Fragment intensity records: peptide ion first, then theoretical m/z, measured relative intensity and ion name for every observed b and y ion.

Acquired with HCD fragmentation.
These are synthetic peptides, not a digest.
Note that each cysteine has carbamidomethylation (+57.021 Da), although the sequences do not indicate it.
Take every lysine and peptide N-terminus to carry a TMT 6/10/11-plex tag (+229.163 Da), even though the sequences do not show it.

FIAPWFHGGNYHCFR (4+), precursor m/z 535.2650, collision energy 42
<pre>
> m/z 175.119 | int 190 | annotation y1
> m/z 310.142 | int 120 | annotation y4^2
> m/z 322.187 | int 130 | annotation y2
> m/z 377.239 | int 590 | annotation b1
> m/z 383.167 | int 60 | annotation y9^3
> m/z 391.674 | int 20 | annotation y5^2
> m/z 477.206 | int 20 | annotation y7^2
> m/z 482.218 | int 410 | annotation y3
> m/z 490.323 | int 690 | annotation b2
> m/z 505.717 | int 110 | annotation y8^2
> m/z 561.360 | int 1000 | annotation b3
> m/z 564.813 | int 20 | annotation b7^2
> m/z 574.246 | int 200 | annotation y9^2
> m/z 593.324 | int 20 | annotation b8^2
> m/z 619.277 | int 210 | annotation y4
> m/z 621.835 | int 10 | annotation b9^2
> m/z 658.413 | int 60 | annotation b4
> m/z 678.856 | int 20 | annotation b10^2
> m/z 782.340 | int 40 | annotation y5
> m/z 844.492 | int 90 | annotation b5
> m/z 896.383 | int 30 | annotation y6
> m/z 953.405 | int 70 | annotation y7
> m/z 991.560 | int 50 | annotation b6
> m/z 1010.426 | int 280 | annotation y8
> m/z 1147.485 | int 30 | annotation y9
</pre>

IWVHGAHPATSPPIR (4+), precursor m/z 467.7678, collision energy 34
<pre>
> m/z 175.119 | int 430 | annotation y1
> m/z 193.132 | int 30 | annotation y3^2
> m/z 241.658 | int 210 | annotation y4^2
> m/z 288.203 | int 40 | annotation y2
> m/z 343.254 | int 390 | annotation b1
> m/z 344.198 | int 120 | annotation b7^3
> m/z 376.549 | int 30 | annotation b8^3
> m/z 383.234 | int 280 | annotation b4^2
> m/z 385.256 | int 610 | annotation y3
> m/z 400.228 | int 20 | annotation b9^3
> m/z 411.745 | int 670 | annotation b5^2
> m/z 419.743 | int 30 | annotation y8^2
> m/z 447.263 | int 410 | annotation b6^2
> m/z 462.921 | int 10 | annotation b11^3
> m/z 482.309 | int 870 | annotation y4
> m/z 488.272 | int 40 | annotation y9^2
> m/z 515.793 | int 870 | annotation b7^2
> m/z 529.334 | int 680 | annotation b2
> m/z 564.319 | int 40 | annotation b8^2
> m/z 565.317 | int 10 | annotation b14^3
> m/z 569.341 | int 440 | annotation y5
> m/z 599.838 | int 60 | annotation b9^2
> m/z 620.831 | int 50 | annotation y12^2
> m/z 628.402 | int 680 | annotation b3
> m/z 650.362 | int 10 | annotation b10^2
> m/z 670.388 | int 1000 | annotation y6
> m/z 741.425 | int 360 | annotation y7
> m/z 765.461 | int 210 | annotation b4
> m/z 822.482 | int 320 | annotation b5
> m/z 838.478 | int 340 | annotation y8
> m/z 893.519 | int 700 | annotation b6
> m/z 975.537 | int 20 | annotation y9
> m/z 1030.578 | int 50 | annotation b7
> m/z 1103.596 | int 20 | annotation y11
</pre>

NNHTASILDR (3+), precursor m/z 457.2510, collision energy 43
<pre>
> m/z 175.119 | int 650 | annotation y1
> m/z 290.146 | int 110 | annotation y2
> m/z 298.161 | int 150 | annotation b3^2
> m/z 344.213 | int 440 | annotation b1
> m/z 348.685 | int 60 | annotation b4^2
> m/z 384.204 | int 20 | annotation b5^2
> m/z 403.230 | int 140 | annotation y3
> m/z 427.720 | int 10 | annotation b6^2
> m/z 458.256 | int 1000 | annotation b2
> m/z 516.314 | int 80 | annotation y4
> m/z 595.315 | int 60 | annotation b3
> m/z 603.346 | int 200 | annotation y5
> m/z 674.383 | int 190 | annotation y6
> m/z 775.431 | int 60 | annotation y7
</pre>

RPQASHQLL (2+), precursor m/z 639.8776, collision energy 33
<pre>
> m/z 132.102 | int 20 | annotation y1
> m/z 245.186 | int 10 | annotation y2
> m/z 373.245 | int 20 | annotation y3
> m/z 386.271 | int 80 | annotation b1
> m/z 453.759 | int 200 | annotation b6^2
> m/z 510.303 | int 20 | annotation y4
> m/z 517.788 | int 1000 | annotation b7^2
> m/z 574.330 | int 510 | annotation b8^2
> m/z 597.336 | int 40 | annotation y5
> m/z 611.383 | int 10 | annotation b3
> m/z 682.420 | int 10 | annotation b4
> m/z 769.452 | int 40 | annotation b5
> m/z 893.484 | int 40 | annotation y8
> m/z 906.511 | int 120 | annotation b6
> m/z 1034.569 | int 20 | annotation b7
</pre>

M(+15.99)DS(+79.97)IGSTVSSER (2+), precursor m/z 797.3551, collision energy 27
<pre>
> m/z 175.119 | int 40 | annotation y1
> m/z 377.206 | int 10 | annotation b1
> m/z 478.226 | int 20 | annotation y4
> m/z 492.233 | int 50 | annotation b2
> m/z 678.342 | int 10 | annotation y6
> m/z 765.374 | int 1000 | annotation y7
> m/z 822.395 | int 40 | annotation y8
> m/z 935.479 | int 30 | annotation y9
> m/z 1102.478 | int 20 | annotation y10
</pre>

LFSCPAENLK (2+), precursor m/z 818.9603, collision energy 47
<pre>
> m/z 343.254 | int 1000 | annotation b1
> m/z 376.276 | int 450 | annotation y1
> m/z 489.360 | int 140 | annotation y2
> m/z 490.323 | int 410 | annotation b2
> m/z 577.355 | int 240 | annotation b3
> m/z 603.403 | int 110 | annotation y3
> m/z 732.445 | int 50 | annotation y4
> m/z 737.385 | int 160 | annotation b4
> m/z 803.482 | int 20 | annotation y5
> m/z 834.438 | int 10 | annotation b5
> m/z 900.535 | int 80 | annotation y6
> m/z 905.475 | int 40 | annotation b6
> m/z 1034.518 | int 30 | annotation b7
> m/z 1148.561 | int 20 | annotation b8
</pre>

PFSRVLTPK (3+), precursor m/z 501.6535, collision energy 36
<pre>
> m/z 237.168 | int 190 | annotation y2^2
> m/z 287.692 | int 40 | annotation y3^2
> m/z 359.216 | int 300 | annotation b4^2
> m/z 376.276 | int 320 | annotation y1
> m/z 408.750 | int 60 | annotation b5^2
> m/z 465.292 | int 80 | annotation b6^2
> m/z 471.819 | int 20 | annotation y6^2
> m/z 473.328 | int 1000 | annotation y2
> m/z 474.291 | int 70 | annotation b2
> m/z 515.335 | int 40 | annotation y7^2
> m/z 515.816 | int 110 | annotation b7^2
> m/z 561.323 | int 80 | annotation b3
> m/z 564.342 | int 10 | annotation b8^2
> m/z 574.376 | int 260 | annotation y3
> m/z 588.869 | int 60 | annotation y8^2
> m/z 687.460 | int 140 | annotation y4
> m/z 717.424 | int 30 | annotation b4
> m/z 786.529 | int 100 | annotation y5
> m/z 929.577 | int 20 | annotation b6
> m/z 1030.625 | int 60 | annotation b7
</pre>

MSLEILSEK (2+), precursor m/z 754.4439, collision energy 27
<pre>
> m/z 361.211 | int 790 | annotation b1
> m/z 376.276 | int 820 | annotation y1
> m/z 448.243 | int 400 | annotation b2
> m/z 505.318 | int 320 | annotation y2
> m/z 561.327 | int 480 | annotation b3
> m/z 592.350 | int 880 | annotation y3
> m/z 690.369 | int 1000 | annotation b4
> m/z 705.434 | int 890 | annotation y4
> m/z 803.453 | int 830 | annotation b5
> m/z 818.518 | int 710 | annotation y5
> m/z 916.538 | int 750 | annotation b6
> m/z 947.561 | int 590 | annotation y6
> m/z 1003.570 | int 210 | annotation b7
> m/z 1060.645 | int 270 | annotation y7
> m/z 1132.612 | int 450 | annotation b8
> m/z 1147.677 | int 780 | annotation y8
</pre>

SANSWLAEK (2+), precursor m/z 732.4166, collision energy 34
<pre>
> m/z 317.202 | int 403 | annotation b1
> m/z 376.276 | int 1000 | annotation y1
> m/z 388.239 | int 351 | annotation b2
> m/z 502.282 | int 416 | annotation b3
> m/z 505.318 | int 480 | annotation y2
> m/z 576.355 | int 818 | annotation y3
> m/z 589.314 | int 455 | annotation b4
> m/z 689.440 | int 506 | annotation y4
> m/z 775.394 | int 559 | annotation b5
> m/z 875.519 | int 234 | annotation y5
> m/z 888.478 | int 520 | annotation b6
> m/z 959.515 | int 273 | annotation b7
> m/z 962.551 | int 286 | annotation y6
> m/z 1076.594 | int 247 | annotation y7
> m/z 1088.557 | int 312 | annotation b8
> m/z 1147.631 | int 156 | annotation y8
</pre>

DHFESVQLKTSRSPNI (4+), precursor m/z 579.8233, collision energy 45
<pre>
> m/z 132.102 | int 10 | annotation y1
> m/z 241.632 | int 190 | annotation b2^2
> m/z 246.145 | int 20 | annotation y2
> m/z 315.166 | int 120 | annotation b3^2
> m/z 343.198 | int 50 | annotation y3
> m/z 345.197 | int 630 | annotation b1
> m/z 379.687 | int 130 | annotation b4^2
> m/z 423.203 | int 100 | annotation b5^2
> m/z 430.230 | int 10 | annotation y4
> m/z 482.256 | int 1000 | annotation b2
> m/z 566.338 | int 90 | annotation y8^2
> m/z 586.331 | int 20 | annotation y5
> m/z 622.880 | int 80 | annotation y9^2
> m/z 629.324 | int 70 | annotation b3
> m/z 673.363 | int 30 | annotation y6
> m/z 686.909 | int 90 | annotation y10^2
> m/z 736.443 | int 30 | annotation y11^2
> m/z 758.367 | int 50 | annotation b4
> m/z 774.410 | int 40 | annotation y7
> m/z 779.959 | int 60 | annotation y12^2
> m/z 844.481 | int 20 | annotation y13^2
> m/z 1131.668 | int 10 | annotation y8
</pre>

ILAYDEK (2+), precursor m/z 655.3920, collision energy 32
<pre>
> m/z 343.254 | int 1000 | annotation b1
> m/z 376.276 | int 360 | annotation y1
> m/z 456.338 | int 610 | annotation b2
> m/z 505.318 | int 1000 | annotation y2
> m/z 527.375 | int 510 | annotation b3
> m/z 620.345 | int 310 | annotation y3
> m/z 690.439 | int 200 | annotation b4
> m/z 783.409 | int 450 | annotation y4
> m/z 805.466 | int 730 | annotation b5
> m/z 854.446 | int 620 | annotation y5
> m/z 934.508 | int 180 | annotation b6
> m/z 967.530 | int 940 | annotation y6
</pre>

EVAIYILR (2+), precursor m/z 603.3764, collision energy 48
<pre>
> m/z 175.119 | int 720 | annotation y1
> m/z 288.203 | int 90 | annotation y2
> m/z 359.213 | int 430 | annotation b1
> m/z 401.287 | int 40 | annotation y3
> m/z 458.281 | int 390 | annotation b2
> m/z 529.318 | int 1000 | annotation b3
> m/z 564.350 | int 40 | annotation y4
> m/z 642.402 | int 540 | annotation b4
> m/z 677.434 | int 20 | annotation y5
> m/z 748.472 | int 40 | annotation y6
> m/z 805.466 | int 130 | annotation b5
> m/z 847.540 | int 60 | annotation y7
</pre>